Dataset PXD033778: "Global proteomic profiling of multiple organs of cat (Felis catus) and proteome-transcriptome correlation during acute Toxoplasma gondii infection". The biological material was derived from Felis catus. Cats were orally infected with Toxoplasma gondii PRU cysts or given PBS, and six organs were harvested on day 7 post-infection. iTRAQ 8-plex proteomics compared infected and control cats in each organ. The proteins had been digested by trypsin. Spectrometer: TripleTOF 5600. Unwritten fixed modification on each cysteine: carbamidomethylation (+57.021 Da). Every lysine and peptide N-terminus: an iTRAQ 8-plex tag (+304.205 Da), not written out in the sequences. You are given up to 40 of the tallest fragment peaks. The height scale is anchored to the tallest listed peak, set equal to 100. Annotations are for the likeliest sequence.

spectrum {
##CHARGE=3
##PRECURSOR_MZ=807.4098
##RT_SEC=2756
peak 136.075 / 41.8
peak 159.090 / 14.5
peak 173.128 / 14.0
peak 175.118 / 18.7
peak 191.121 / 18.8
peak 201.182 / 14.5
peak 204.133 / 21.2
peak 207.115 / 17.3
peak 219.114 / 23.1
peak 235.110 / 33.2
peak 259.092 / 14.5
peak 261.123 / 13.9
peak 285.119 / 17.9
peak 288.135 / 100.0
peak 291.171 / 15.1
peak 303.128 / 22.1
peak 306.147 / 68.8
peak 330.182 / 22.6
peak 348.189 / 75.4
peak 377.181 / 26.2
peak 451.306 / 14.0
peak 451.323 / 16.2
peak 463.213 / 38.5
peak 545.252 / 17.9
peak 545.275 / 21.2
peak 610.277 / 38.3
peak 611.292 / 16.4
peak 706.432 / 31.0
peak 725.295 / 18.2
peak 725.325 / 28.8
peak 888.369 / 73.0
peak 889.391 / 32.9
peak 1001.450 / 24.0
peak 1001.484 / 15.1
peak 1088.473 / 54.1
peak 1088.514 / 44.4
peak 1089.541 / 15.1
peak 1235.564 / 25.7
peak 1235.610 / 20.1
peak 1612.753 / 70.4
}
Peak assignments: y1 +R at 175.12, y5 at 545.28, Imm-Y at 136.08
Candidate: GNPLSQDILNLYQDPDGTR
Confidence in the match: 60%
Also possible: RHLFFTGGWHSENRASGR picked at isotope +1 10%
Another sequence also explains some of the peaks.